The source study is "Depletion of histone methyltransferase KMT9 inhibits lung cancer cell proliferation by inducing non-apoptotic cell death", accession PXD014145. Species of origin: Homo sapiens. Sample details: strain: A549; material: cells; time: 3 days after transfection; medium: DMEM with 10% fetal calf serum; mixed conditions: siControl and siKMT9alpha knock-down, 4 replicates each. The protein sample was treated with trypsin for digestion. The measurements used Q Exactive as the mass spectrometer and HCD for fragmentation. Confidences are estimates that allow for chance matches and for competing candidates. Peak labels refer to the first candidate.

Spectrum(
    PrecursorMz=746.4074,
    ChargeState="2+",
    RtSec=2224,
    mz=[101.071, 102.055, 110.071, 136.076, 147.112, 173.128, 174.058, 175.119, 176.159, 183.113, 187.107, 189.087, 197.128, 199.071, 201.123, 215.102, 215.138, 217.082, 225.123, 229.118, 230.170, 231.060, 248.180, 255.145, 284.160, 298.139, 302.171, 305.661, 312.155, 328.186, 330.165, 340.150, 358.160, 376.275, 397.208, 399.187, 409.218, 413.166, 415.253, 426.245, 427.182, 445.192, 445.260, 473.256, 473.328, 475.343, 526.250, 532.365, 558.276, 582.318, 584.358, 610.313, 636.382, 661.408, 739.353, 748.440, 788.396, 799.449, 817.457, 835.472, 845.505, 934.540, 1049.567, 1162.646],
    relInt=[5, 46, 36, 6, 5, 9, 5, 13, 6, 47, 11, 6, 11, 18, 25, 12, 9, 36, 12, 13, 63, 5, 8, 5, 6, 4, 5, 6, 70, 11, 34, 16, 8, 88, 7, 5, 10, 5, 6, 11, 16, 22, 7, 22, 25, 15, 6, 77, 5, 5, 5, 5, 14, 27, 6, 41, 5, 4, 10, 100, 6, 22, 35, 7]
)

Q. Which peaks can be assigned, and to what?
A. 376.275 -> y_1; 475.343 -> y_2; 532.365 -> y_3; 661.408 -> y_4; 748.440 -> y_5; 835.472 -> y_6; 934.540 -> y_7; 1049.567 -> y_8; 1162.646 -> y_9; 201.123 -> b_2; 330.165 -> b_3; 558.276 -> b_5; 817.457 -> y_6-H2O; 183.113 -> b_2-H2O; 312.155 -> b_3-H2O; 173.128 -> a_2; 302.171 -> a_3; 187.107 -> int VS; 189.087 -> int SE-CO; 199.071 -> int SE-H2O; 215.102 -> int DV; 217.082 -> int SE; 229.118 -> int ID; 328.186 -> int IDV; 340.150 -> int EID-H2O; 358.160 -> int EID; 445.192 -> int SEID; 102.055 -> E immonium; 230.170 -> intact tag

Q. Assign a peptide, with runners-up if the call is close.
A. LSEIDVSSEGVK[TMT6plex] (confident, 99%)